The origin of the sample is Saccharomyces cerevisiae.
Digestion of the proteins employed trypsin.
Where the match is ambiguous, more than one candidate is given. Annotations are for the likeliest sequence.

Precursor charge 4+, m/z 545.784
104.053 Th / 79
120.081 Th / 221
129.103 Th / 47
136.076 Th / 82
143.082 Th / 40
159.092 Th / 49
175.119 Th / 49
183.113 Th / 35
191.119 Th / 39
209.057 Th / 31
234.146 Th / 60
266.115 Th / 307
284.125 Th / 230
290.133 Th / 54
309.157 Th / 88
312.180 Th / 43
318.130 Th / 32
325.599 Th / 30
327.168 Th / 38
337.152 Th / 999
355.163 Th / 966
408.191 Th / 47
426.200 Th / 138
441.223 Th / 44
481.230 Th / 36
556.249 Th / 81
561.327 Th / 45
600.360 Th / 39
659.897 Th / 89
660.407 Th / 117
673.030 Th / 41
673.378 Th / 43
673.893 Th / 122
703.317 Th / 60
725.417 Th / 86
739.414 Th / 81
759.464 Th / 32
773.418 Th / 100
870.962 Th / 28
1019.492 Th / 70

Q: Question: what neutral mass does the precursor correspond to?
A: 2179.107 Da, i.e. (m/z − 1.00728) × 4.

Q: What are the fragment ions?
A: 104.05 = M immonium, 120.08 = F immonium, 136.08 = Y immonium, 175.12 = y1, 312.18 = y2, 441.22 = y3, 556.25 = y4, 600.36 = b10^2+, 673.03 = y16^3+, 673.89 = b11^2+, 703.32 = y5, 739.41 = b12^2+

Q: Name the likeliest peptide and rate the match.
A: YFRPIIVRPGFMFDEHR, confident

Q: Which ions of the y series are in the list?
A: y1, y2, y3, y4, y5 and y16.